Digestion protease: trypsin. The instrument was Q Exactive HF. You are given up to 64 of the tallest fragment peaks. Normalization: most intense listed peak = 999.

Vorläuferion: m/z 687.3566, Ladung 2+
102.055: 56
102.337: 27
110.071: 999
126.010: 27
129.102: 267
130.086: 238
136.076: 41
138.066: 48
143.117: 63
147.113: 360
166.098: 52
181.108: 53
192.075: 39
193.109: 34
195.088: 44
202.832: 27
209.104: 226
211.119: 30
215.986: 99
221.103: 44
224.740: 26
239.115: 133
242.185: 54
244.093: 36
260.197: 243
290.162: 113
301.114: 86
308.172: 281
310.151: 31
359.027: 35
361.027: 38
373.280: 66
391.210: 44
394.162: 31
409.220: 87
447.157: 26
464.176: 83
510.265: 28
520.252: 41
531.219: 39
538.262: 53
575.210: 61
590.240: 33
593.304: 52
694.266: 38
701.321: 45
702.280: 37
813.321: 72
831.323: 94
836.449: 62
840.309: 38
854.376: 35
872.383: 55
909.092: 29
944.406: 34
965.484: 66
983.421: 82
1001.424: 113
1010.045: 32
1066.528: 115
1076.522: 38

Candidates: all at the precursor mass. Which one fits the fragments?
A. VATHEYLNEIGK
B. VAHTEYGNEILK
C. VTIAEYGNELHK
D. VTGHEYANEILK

Option B, VAHTEYGNEILK. How many b and y ions match? 6 for A, 12 for B, 1 for C and 5 for D.

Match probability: 99%
Fragment matches: Imm-H (110.071); y1 (147.113); b3 (308.172); y1-H2O (129.102); y2 (260.197); y1-NH3 (130.086); int(AH) (209.104); int(HT) (239.115); y9 (1066.528); b3-H2O (290.162); b9 (1001.424); b4 (409.220); int(GNE) (301.114); int(EYGN) (464.176); b9-H2O (983.421); y8 (965.484); y3 (373.280); a2 (143.117); y7 (836.449); Imm-E (102.055); b8 (872.383); y2-H2O (242.185); int(AH-CO) (181.108); b5 (538.262); y10-H2O 2+ (593.304); b6 (701.321); int(HT-H2O) (221.103); b4-H2O (391.210); b5-H2O (520.252); Imm-Y (136.076); int(HTEY) (531.219); int(NE) (244.093); b8-H2O (854.376); int(AHT) (310.151); int(TEY) (394.162); int(HT-CO) (211.119); a5 (510.265)